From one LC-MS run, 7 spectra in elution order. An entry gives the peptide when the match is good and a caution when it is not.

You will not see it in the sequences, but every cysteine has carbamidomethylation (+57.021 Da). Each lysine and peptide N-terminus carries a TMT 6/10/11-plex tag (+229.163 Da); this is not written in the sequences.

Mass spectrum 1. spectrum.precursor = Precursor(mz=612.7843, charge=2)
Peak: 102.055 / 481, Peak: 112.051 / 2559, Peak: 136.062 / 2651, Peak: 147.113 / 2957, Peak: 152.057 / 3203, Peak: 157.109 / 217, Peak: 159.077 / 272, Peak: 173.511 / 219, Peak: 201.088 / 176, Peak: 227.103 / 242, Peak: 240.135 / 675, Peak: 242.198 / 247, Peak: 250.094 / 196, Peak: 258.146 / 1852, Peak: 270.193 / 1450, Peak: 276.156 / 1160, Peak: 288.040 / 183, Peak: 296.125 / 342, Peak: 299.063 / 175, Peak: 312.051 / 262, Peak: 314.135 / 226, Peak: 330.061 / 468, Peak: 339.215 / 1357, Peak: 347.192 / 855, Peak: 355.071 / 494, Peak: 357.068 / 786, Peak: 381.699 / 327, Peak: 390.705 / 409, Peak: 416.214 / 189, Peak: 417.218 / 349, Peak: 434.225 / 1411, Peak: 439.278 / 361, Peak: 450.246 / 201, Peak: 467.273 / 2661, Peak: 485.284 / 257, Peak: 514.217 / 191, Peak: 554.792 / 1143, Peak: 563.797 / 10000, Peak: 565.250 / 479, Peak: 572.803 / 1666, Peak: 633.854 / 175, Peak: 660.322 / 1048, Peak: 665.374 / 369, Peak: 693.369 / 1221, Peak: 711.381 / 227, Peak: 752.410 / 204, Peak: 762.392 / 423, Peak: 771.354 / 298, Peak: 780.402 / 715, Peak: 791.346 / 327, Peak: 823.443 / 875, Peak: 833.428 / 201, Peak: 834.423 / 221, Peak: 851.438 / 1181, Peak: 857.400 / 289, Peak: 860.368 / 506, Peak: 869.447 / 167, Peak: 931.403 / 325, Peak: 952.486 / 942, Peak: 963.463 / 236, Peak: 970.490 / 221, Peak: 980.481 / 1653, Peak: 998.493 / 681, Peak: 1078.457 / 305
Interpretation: S[Phospho]APPMEGAR - 80%; S[Phospho]APPEMGAR - 5%
The order of two neighbouring residues is in doubt.
Peak annotations (top candidate): 660.322 y6; 565.250 b3 +S[Phospho]AP; 157.109 y1-H2O; 467.273 b3-H3PO4; 952.486 b8-H3PO4; 563.797 prec-H3PO4++; 102.055 immonium E

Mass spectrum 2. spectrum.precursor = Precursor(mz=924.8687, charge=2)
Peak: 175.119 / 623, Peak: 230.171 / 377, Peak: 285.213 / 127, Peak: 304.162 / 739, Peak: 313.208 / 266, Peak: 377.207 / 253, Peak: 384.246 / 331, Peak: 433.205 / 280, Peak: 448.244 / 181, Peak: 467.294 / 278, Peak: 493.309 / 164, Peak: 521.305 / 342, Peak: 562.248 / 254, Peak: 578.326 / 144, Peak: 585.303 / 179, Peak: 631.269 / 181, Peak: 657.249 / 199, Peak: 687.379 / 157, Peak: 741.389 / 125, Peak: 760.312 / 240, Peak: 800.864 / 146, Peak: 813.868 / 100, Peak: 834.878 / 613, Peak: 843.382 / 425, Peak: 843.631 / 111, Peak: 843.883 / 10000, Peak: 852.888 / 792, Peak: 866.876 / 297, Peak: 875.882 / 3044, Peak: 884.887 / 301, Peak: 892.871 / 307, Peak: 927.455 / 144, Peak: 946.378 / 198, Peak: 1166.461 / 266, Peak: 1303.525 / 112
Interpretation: M[Oxidation]AHGYGEES[Phospho]EEER - 99%
Elemental formula: C69[13C]4H111N19[15N]O32PS
Monoisotopic mass: 1847.7236 Da
Matched intensity: 37%
Residues the ladder does not order: G4-S9
Peak annotations: 175.119 y1 +R; 304.162 y2 +E; 433.205 y3 +E; 562.248 y4 +E; 377.207 b1 +M[Oxidation]; 448.244 b2 +A; 585.303 b3 +H; 631.269 y5-H3PO4; 760.312 y6-H3PO4; 946.378 y8-H3PO4; 1166.461 y10-H3PO4; 1303.525 y11-H3PO4; 384.246 b2-CH4SO; 521.305 b3-CH4SO; 578.326 b4-CH4SO; 741.389 b5-CH4SO; 927.455 b7-CH4SO; 875.882 prec-H3PO4++; 892.871 prec-CH4SO++; 230.171 tag ion

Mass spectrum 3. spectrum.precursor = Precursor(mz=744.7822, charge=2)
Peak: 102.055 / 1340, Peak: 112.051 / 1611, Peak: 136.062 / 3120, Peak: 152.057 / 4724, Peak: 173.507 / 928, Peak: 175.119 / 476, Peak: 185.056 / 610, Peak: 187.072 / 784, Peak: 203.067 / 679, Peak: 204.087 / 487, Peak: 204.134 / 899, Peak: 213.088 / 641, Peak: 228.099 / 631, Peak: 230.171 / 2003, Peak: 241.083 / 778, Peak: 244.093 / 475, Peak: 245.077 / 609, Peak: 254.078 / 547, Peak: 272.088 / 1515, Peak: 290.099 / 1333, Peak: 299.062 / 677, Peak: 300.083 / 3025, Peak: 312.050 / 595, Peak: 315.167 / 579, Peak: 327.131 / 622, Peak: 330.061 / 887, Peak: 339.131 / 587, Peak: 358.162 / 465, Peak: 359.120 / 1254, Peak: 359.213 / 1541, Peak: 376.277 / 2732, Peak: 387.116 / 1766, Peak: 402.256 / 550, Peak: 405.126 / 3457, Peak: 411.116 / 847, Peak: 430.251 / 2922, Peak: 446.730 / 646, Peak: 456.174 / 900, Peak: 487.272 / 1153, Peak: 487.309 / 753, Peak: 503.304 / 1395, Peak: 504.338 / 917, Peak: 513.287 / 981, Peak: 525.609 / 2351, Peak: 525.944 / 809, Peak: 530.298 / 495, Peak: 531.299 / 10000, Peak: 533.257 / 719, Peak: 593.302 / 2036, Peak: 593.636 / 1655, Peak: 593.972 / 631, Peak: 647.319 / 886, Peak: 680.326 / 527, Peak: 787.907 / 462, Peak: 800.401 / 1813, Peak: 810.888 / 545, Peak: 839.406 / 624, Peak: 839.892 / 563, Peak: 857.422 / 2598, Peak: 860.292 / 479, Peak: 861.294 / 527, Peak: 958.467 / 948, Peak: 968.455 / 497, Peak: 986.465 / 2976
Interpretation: EATPDGGEDSDS[Phospho] - 65%; EATPDGGEDS[Phospho]DS - 35%
Too few site-determining ions to place the modification firmly.
Peak annotations (top candidate): 359.213 b1 +E; 430.251 b2 +A; 531.299 b3 +T; 800.401 b6 +PDG; 857.422 b7 +G; 986.465 b8 +E; 203.067 y2-H3PO4; 290.099 y3-H3PO4; 405.126 y4-H3PO4; 860.292 y9-H3PO4; 513.287 b3-H2O; 839.406 b7-H2O; 968.455 b8-H2O; 402.256 a2; 503.304 a3; 958.467 a8; 244.093 internal-GGE; 327.131 internal-PDGG; 359.120 internal-DGGE; 456.174 internal-PDGGE; 102.055 immonium E; 230.171 tag ion; 861.294 y9-H3PO4 isotope

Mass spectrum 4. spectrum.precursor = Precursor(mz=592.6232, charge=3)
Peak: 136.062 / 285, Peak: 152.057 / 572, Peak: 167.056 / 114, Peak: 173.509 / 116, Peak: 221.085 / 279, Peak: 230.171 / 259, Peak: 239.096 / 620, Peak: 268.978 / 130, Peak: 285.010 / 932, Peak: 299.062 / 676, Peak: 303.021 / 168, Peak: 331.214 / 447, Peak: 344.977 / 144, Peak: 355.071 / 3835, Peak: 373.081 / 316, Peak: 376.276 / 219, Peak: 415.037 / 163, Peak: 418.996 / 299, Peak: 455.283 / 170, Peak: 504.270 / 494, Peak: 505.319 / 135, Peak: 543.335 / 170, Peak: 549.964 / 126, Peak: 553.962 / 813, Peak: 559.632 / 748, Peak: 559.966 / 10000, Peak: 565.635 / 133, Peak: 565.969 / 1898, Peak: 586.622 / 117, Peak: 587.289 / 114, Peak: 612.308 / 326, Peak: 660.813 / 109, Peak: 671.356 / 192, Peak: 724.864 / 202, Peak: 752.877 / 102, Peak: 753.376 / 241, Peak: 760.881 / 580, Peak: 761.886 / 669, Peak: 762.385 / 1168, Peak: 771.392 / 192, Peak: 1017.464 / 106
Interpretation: GVS[Phospho]SESSGDREK - 85%
Elemental formula: C63[13C]8H121N18[15N]2O30P
Monoisotopic mass: 1774.8504 Da
Matched intensity: 44%
Residues the ladder does not order: G1-S3, S4-E5, S6-D9
Peak annotations: 376.276 y1 +K; 505.319 y2 +E; 331.214 y3++ +R; 504.270 y7++; 612.308 y9++ +SE; 455.283 b3-H3PO4; 671.356 b5-H3PO4; 1017.464 b9-H3PO4; 587.289 b10-H3PO4++; 559.966 prec-H3PO4+++; 586.622 prec-H2O+++; 230.171 tag ion

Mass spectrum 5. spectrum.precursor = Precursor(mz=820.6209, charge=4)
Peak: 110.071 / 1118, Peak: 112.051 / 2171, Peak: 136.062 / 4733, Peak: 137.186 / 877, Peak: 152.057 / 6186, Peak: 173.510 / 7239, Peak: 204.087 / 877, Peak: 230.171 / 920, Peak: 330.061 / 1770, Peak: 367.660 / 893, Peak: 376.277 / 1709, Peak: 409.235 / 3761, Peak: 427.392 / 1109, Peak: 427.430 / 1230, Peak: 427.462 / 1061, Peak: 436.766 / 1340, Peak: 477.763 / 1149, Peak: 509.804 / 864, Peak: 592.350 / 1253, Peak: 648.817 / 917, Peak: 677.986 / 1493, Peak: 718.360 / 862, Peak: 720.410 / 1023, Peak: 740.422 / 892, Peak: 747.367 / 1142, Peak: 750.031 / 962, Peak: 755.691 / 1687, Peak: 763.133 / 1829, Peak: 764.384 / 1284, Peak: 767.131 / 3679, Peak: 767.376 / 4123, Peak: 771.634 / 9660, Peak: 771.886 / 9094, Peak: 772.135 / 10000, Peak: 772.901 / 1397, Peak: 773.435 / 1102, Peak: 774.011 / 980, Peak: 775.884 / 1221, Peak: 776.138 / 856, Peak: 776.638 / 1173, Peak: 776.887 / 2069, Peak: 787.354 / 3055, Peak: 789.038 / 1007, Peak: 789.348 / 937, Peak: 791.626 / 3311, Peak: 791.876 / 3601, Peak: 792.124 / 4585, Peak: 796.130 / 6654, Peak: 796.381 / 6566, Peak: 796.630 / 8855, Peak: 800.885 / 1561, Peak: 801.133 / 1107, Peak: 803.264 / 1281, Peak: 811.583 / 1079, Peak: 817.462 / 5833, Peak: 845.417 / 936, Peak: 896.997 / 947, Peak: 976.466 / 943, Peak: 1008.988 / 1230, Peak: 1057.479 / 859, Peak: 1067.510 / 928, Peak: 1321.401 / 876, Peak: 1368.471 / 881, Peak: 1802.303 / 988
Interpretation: EKSS[Phospho]QESGEETGS[Phospho]QENHPQESK - 25%; EKS[Phospho]SQESGEETGS[Phospho]QENHPQESK - 20%; EKSS[Phospho]QES[Phospho]GEETGSQENHPQESK - 15%; EKSS[Phospho]QESGEET[Phospho]GSQENHPQESK - 10%
Too few site-determining ions to place the modification firmly.
Peak annotations (top candidate): 376.277 y1 +K; 592.350 y3 +ES; 720.410 y4 +Q; 817.462 y5 +P; 409.235 y5++; 477.763 y6++ +H; 776.887 y12-H3PO4++; 436.766 b4-H3PO4++; 648.817 b7-H2O++; 845.417 b12-H3PO4++; 1057.479 b15-H3PO4++; 796.130 prec-H3PO4++++; 110.071 immonium H; 230.171 tag ion; 796.381 prec-H3PO4++++ isotope; 796.630 prec-H3PO4++++ 2nd isotope

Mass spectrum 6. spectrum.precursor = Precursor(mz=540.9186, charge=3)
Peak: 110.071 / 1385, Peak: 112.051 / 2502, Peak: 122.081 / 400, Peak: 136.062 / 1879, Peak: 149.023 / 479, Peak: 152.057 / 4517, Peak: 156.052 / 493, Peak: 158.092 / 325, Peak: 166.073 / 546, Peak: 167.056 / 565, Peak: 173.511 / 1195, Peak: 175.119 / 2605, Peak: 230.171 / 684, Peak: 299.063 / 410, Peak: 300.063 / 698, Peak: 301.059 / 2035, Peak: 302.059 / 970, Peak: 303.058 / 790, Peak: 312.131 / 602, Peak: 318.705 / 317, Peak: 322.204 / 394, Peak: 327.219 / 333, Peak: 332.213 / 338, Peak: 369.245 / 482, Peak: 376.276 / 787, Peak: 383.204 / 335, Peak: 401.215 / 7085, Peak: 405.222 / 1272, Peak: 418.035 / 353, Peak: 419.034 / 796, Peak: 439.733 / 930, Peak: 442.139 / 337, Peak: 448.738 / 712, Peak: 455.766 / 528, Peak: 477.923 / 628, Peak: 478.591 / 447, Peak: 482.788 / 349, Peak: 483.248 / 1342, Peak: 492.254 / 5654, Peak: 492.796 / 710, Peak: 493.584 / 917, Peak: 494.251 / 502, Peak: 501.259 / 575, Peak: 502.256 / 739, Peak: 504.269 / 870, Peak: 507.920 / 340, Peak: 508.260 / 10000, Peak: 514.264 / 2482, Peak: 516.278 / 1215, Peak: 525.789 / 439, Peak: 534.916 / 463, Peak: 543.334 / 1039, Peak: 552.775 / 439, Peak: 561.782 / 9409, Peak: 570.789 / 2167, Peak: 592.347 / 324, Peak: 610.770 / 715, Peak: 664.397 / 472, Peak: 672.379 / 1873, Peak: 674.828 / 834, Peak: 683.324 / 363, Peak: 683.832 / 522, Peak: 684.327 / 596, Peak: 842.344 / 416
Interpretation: RPPTPCS[Phospho]DPER - 75%; RPPT[Phospho]PCSDPER - 15%
Too few site-determining ions to place the modification firmly.
Peak annotations (top candidate): 175.119 y1 +R; 401.215 y3 +PE; 610.770 b8++; 158.092 y1-NH3; 383.204 y3-H2O; 842.344 y7-H3PO4; 664.397 b4-NH3; 332.213 b4-H2O++; 504.269 b7-H3PO4++; 561.782 b8-H3PO4++; 674.828 b10-H3PO4++; 508.260 prec-H3PO4+++; 534.916 prec-H2O+++; 230.171 tag ion

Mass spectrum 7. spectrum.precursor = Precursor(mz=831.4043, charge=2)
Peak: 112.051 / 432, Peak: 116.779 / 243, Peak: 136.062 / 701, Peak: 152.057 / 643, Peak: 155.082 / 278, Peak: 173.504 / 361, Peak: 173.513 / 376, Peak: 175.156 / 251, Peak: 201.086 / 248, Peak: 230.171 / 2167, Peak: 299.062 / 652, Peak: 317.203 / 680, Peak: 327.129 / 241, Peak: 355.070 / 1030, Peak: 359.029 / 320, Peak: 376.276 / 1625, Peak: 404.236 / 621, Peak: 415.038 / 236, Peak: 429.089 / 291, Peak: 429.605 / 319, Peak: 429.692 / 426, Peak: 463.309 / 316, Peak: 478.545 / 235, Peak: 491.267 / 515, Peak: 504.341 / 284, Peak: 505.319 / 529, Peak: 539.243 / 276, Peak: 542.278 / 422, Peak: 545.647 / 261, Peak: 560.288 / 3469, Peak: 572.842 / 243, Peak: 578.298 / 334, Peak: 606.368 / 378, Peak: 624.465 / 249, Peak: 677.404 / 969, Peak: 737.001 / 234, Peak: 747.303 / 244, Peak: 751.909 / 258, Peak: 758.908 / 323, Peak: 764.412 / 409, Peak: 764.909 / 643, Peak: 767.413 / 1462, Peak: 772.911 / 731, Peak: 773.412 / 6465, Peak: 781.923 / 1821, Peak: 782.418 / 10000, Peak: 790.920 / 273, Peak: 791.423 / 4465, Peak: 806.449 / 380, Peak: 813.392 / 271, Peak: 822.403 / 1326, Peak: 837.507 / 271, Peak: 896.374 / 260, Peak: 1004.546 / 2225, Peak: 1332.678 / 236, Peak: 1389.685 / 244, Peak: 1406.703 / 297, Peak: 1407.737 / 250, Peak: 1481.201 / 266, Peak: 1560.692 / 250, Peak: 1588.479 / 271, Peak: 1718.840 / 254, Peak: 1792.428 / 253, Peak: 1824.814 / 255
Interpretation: SSSS[Phospho]PTEATEK - 98%
Elemental formula: C60[13C]8H115N14[15N]2O29P
Monoisotopic mass: 1660.7963 Da
Matched intensity: 45%
Residues the ladder does not order: P5-T6
Peak annotations: 376.276 y1 +K; 505.319 y2 +E; 606.368 y3 +T; 677.404 y4 +A; 806.449 y5 +E; 1004.546 y7 +PT; 317.203 b1 +S; 404.236 b2 +S; 491.267 b3 +S; 560.288 b4-H3PO4; 782.418 prec-H3PO4++; 822.403 prec-H2O++; 201.086 internal-EA; 230.171 tag ion

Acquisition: Species sampled: Homo sapiens. Sample conditions: material: pituitary tumour tissue; clinical group: non-functioning pituitary tumour; extract: TiO2 phosphopeptide enrichment; tmt channels: non-invasive/non-recurrent (126), invasive (127, 129), recurrent (130); fraction: bRPLC fraction 6. Protein cleavage by trypsin. Fragmentation was carried out by HCD, with LTQ Orbitrap as the instrument.